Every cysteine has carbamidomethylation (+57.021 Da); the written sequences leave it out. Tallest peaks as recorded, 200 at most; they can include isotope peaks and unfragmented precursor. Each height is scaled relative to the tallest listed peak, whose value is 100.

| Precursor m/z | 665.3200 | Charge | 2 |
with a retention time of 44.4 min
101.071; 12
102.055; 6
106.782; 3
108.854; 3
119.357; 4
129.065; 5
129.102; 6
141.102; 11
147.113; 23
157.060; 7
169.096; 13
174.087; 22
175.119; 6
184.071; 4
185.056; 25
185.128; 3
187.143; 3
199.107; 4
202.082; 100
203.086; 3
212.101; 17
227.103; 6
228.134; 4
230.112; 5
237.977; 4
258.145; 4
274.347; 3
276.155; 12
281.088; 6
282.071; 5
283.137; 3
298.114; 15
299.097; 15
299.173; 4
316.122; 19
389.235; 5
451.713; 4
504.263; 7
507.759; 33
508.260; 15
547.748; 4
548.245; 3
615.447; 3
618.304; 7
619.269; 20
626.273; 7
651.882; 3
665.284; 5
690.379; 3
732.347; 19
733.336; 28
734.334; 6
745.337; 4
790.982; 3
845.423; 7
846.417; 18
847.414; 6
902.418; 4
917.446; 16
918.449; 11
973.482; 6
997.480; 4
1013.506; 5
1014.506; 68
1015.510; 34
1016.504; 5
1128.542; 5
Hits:
1. NSNPALNDN[Deamidated]LEK (60%)
2. NSNPALN[Deamidated]DNLEK (40%)
The site of the modification is ambiguous.
Protein: Chloride intracellular channel protein 1 (CLIC1, O00299)
Precursor neutral mass: 1328.625 Da
Fragment annotation for the leading candidate:
202.08  b2
1014.51  y9
1015.51  y9 isotope
507.76  y9++
733.34  y6
185.06  b2-NH3
147.11  y1
174.09  a2
316.12  b3
846.42  y7
212.10  int(NP)
917.45  y8
298.11  b3-H2O
508.26  y9++ isotope
299.10  b3-NH3
169.10  int(PA)
276.16  y2
918.45  y8 isotope
141.10  int(PA-CO)
626.27  int(PALNDN[Deamidated])
504.26  y4
129.10  y1-H2O
847.41  y7 isotope
734.33  y6 isotope
102.06  E immonium
1128.54  y10
389.24  y3
184.07  b2-H2O
299.17  int(ALN)
258.15  y2-H2O
997.48  y9-NH3
228.13  int(LN)
203.09  b2 isotope
185.13  int(AL)
283.14  int(NPA)

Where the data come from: The sample was sourced from Homo sapiens. Digestion was done with trypsin. Peptides were fragmented with HCD.